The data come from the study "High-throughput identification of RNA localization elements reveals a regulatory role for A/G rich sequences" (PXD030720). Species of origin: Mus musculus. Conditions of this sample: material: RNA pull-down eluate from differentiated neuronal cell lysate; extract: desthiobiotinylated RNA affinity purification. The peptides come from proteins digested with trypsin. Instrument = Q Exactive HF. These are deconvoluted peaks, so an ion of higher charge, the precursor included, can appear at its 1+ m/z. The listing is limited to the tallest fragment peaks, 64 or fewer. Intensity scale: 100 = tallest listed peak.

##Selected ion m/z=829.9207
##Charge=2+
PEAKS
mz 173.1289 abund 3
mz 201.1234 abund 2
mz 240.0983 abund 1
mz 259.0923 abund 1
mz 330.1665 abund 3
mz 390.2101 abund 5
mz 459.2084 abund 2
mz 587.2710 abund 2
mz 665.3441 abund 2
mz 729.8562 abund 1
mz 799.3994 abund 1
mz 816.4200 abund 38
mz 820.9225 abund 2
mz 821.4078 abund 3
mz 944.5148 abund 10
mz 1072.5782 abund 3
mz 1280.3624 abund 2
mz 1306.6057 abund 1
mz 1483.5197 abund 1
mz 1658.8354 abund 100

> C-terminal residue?
That is arginine (R).

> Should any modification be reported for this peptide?
None to report.

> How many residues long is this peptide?
The peptide has 14 residues.

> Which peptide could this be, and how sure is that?
SIEEQQKPLTDSQR
Confidence: 99%

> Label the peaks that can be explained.
390.2101  y3
816.4200  y7
944.5148  y8
1072.5782  y9
665.3441  y11++
729.8562  y12++
201.1234  b2
330.1665  b3
459.2084  b4
587.2710  b5
799.3994  y7-NH3
173.1289  a2
820.9225  precursor-H2O++
821.4078  precursor-NH3++
1658.8354  precursor
259.0923  internal EE

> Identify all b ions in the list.
b2, b3, b4 and b5.